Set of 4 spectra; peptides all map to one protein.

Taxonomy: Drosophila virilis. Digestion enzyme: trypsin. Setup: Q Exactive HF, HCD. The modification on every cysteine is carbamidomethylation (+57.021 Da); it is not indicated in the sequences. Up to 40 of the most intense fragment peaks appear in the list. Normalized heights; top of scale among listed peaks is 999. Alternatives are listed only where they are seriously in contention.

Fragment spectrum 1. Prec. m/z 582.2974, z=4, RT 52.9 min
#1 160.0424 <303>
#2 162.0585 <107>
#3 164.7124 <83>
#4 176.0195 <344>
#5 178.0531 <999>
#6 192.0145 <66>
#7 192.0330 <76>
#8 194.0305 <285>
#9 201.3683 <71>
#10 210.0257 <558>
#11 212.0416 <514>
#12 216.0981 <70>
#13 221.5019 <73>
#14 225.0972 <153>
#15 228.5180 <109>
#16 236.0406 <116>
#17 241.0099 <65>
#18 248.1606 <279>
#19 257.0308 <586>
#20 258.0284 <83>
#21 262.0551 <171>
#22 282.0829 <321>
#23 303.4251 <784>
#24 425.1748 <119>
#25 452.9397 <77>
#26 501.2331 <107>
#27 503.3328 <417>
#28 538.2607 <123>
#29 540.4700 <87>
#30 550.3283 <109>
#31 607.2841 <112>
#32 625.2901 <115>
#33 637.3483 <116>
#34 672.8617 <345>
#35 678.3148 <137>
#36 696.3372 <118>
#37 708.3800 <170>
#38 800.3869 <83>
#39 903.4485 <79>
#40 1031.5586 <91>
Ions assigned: {"y2 +TK": 248.1606, "y5 +EFI": 637.3483, "y7 +EH": 903.4485, "y8 +K": 1031.5586, "y11++ +ALE": 672.8617, "y12++ +A": 708.3800, "b2 +SH": 225.0972, "b4 +AE": 425.1748, "b5 +L": 538.2607, "b6 +S": 625.2901, "b7 +A": 696.3372, "b6-H2O": 607.2841, "b7-H2O": 678.3148}
First choice: SHAELSASQAALEKEHEFITK
Conf.: 0.99

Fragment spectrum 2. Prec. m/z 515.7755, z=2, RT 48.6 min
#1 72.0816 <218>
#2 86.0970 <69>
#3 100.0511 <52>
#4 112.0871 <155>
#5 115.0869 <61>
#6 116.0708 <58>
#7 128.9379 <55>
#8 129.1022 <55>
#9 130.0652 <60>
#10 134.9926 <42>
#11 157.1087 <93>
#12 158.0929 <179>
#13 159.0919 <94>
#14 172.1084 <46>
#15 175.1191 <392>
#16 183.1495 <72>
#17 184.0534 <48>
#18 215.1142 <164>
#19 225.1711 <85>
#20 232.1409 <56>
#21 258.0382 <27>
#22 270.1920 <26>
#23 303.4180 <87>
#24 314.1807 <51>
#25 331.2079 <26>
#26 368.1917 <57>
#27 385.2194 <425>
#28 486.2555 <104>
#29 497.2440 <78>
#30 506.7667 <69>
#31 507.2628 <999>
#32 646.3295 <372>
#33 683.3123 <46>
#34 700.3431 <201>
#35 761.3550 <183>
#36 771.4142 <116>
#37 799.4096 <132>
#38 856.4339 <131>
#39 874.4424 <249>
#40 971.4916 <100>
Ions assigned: {"y1 +R": 175.1191, "y2 +G": 232.1409, "y3 +V": 331.2079, "y5 +EW": 646.3295, "y6 +D": 761.3550, "y7 +L": 874.4424, "b2 +RL": 270.1920, "b3 +D": 385.2194, "b5 +EW": 700.3431, "b6 +V": 799.4096, "b7 +G": 856.4339, "y1-H2O": 157.1087, "y1-NH3": 158.0929, "y2-NH3": 215.1142, "y3-NH3": 314.1807, "b3-NH3": 368.1917, "b5-NH3": 683.3123, "a6": 771.4142, "prec-H2O++": 506.7667, "prec-NH3++": 507.2628, "V immonium": 72.0816, "L/I immonium": 86.0970, "R-NH3 immonium": 112.0871, "W immonium": 159.0919}
First choice: RLDEWVGR
Conf.: 0.99

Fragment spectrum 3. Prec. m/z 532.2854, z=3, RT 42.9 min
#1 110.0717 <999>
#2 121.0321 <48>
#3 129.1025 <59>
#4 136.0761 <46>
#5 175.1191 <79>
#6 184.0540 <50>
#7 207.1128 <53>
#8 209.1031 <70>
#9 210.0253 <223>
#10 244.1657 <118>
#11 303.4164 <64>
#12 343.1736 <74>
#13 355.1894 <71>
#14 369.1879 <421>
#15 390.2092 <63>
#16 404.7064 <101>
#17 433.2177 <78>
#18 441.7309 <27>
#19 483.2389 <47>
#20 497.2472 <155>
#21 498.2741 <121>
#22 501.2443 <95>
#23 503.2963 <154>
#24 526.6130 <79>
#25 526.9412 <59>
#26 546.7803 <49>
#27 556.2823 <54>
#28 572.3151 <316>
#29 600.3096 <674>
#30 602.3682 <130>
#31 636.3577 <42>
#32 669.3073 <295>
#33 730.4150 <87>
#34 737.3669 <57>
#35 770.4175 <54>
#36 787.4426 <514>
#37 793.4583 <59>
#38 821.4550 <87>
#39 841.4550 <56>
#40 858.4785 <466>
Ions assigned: {"y1 +R": 175.1191, "y3 +QS": 390.2092, "y4 +L": 503.2963, "y5 +V": 602.3682, "y6 +Q": 730.4150, "y7 +G": 787.4426, "y8 +A": 858.4785, "y9++ +H": 498.2741, "b3 +RAD": 343.1736, "b5 +GT": 501.2443, "b6 +V": 600.3096, "b7 +H": 737.3669, "b7++": 369.1879, "b8++ +A": 404.7064, "b9++ +G": 433.2177, "b10++ +Q": 497.2472, "b11++ +V": 546.7803, "y7-NH3": 770.4175, "y8-NH3": 841.4550, "a6": 572.3151, "prec-NH3+++": 526.6130, "HA internal": 209.1031, "H immonium": 110.0717}
First choice: RADGTVHAGQVLQSR
Conf.: 0.99

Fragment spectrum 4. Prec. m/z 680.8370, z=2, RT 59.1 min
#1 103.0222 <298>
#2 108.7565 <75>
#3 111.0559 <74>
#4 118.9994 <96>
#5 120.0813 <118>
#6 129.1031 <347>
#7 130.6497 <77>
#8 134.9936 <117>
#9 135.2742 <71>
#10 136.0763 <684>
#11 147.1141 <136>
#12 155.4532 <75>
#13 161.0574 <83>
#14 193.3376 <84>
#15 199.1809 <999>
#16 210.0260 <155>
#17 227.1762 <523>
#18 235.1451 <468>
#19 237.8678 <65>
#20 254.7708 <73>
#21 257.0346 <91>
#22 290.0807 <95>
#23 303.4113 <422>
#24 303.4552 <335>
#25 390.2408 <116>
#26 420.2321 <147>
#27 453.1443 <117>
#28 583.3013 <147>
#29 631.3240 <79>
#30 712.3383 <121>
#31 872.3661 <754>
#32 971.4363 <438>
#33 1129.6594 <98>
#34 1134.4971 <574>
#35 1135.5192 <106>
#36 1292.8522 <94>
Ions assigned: {"y1 +K": 147.1141, "y3 +CL": 420.2321, "y4 +Y": 583.3013, "y5 +E": 712.3383, "y6 +C": 872.3661, "y7 +V": 971.4363, "y8 +Y": 1134.4971, "b2 +IL": 227.1762, "b3 +Y": 390.2408, "y1-H2O": 129.1031, "b5-H2O": 631.3240, "a2": 199.1809, "CE internal": 290.0807, "CEY internal": 453.1443, "Y immonium": 136.0763}
First choice: ILYVCEYCLK
Conf.: 0.99

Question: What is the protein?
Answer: Histone acetyltransferase (Dvir\GJ16786, B4M8C2).

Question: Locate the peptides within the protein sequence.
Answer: RADGTVHAGQVLQSR (389-403), RLDEWVGR (424-431), SHAELSASQAALEKEHEFITK (526-546), ILYVCEYCLK (577-586).

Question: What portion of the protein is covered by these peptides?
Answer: Residues covered: 54; residues in the protein: 831; coverage: 6%.